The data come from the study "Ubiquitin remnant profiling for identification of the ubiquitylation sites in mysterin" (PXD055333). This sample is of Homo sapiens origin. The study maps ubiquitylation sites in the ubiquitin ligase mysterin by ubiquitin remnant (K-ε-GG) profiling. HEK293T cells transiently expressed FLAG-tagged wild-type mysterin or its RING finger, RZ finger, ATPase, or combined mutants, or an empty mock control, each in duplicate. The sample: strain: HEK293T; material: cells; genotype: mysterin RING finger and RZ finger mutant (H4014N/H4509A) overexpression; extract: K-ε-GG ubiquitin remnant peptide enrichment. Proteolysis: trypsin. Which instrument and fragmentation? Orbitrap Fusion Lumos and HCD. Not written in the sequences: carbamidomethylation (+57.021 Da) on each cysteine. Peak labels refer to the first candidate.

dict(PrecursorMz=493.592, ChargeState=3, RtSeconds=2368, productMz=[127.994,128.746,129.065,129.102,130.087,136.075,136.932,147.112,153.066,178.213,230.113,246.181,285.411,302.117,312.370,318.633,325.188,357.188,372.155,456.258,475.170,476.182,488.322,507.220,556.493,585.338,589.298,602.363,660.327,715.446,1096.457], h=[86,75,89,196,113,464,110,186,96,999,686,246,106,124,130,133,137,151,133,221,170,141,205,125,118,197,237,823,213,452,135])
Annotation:
147.112	y1 +K
246.181	y2 +V
488.322	y3 +K(gg)
602.363	y4 +N
715.446	y5 +I
230.113	b2 +TQ
507.220	b4 +YN
129.102	y1-18
130.087	y1-17
585.338	y4-17
357.188	int NK(gg)
456.258	int NK(gg)V
136.075	Imm-Y
First choice: TQYNEQINK(gg)VK
How sure: firm
Mods: a diglycine remnant of ubiquitin on K9; Molecular formula: C63H103N19O22; Bond coverage: 7 of 10; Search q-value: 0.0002; Source protein: E3 ubiquitin-protein ligase DZIP3 (DZIP3, Q86Y13); Position in protein: 928-938; Neutral mass: 1477.754 Da; Stretches of unproven order: T1-Q2, Y3-N4, E5-Q6